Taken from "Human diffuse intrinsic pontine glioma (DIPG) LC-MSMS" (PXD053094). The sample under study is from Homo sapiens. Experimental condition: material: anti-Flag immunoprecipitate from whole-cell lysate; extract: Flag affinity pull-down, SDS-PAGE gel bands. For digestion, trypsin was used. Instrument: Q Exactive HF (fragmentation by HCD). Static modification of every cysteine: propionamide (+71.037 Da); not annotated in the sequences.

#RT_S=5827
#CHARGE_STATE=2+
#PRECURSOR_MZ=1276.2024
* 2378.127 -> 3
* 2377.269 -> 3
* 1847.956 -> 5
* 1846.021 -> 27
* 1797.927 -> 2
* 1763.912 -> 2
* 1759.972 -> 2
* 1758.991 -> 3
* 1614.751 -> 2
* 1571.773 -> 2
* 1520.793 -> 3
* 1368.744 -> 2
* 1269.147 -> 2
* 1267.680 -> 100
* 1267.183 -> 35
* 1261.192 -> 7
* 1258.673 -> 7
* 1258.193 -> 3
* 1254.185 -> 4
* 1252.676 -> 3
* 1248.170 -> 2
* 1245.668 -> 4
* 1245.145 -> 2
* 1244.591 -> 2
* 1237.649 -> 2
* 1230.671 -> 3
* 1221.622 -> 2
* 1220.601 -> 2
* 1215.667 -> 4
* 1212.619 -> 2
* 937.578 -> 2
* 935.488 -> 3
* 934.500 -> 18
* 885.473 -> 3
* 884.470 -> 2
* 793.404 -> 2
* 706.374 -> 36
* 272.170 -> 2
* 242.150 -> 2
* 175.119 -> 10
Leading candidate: QITIIDSPSFIVSPLNSSSALALR + a sodium ion in place of a proton (+21.982 Da) (site open), probability 0.35; anything else, probability 0.65
Peak identities:
  175.119 y1
  1215.667 y12
  1758.991 y17
  1846.021 y18
  242.150 b2
  706.374 b6
  793.404 b7
  1237.649 b11
  1520.793 b14
  2377.269 b23
  1220.601 b11-NH3
  1267.183 precursor-H2O^2
  1267.680 precursor-NH3^2